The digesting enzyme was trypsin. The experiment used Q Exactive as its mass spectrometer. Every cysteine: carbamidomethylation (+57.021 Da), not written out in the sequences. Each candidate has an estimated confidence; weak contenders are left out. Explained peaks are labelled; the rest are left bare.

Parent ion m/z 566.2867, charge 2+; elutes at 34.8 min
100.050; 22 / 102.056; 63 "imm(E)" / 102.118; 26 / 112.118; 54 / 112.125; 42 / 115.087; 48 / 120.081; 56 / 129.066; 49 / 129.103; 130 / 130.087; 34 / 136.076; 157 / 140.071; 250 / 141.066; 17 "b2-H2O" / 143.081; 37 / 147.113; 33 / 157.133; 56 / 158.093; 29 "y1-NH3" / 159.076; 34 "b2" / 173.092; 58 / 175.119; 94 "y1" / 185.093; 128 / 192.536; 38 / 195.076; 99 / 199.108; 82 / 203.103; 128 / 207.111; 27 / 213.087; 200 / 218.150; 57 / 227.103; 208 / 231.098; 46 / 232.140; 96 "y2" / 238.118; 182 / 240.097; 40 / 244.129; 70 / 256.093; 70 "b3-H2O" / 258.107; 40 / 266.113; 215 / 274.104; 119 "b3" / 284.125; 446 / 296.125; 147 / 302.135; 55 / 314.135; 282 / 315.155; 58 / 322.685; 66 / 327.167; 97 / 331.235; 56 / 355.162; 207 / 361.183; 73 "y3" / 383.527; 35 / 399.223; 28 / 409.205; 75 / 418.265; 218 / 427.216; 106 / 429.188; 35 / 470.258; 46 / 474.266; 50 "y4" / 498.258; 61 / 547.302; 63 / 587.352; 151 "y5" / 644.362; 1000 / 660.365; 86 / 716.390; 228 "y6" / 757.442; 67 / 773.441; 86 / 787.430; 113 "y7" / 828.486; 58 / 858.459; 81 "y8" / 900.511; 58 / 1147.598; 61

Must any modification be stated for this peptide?
None to report.

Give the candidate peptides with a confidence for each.
ASDAAEIIEGR
How sure: 99%
Looks chimeric with: ETAALPESLAK, 2+, precursor 565.31. Ions: y1 147.113, y2 218.150, b2 231.098, b3 302.135, y3 331.235, y4 418.265, y6 644.362, y7 757.442, y8 828.486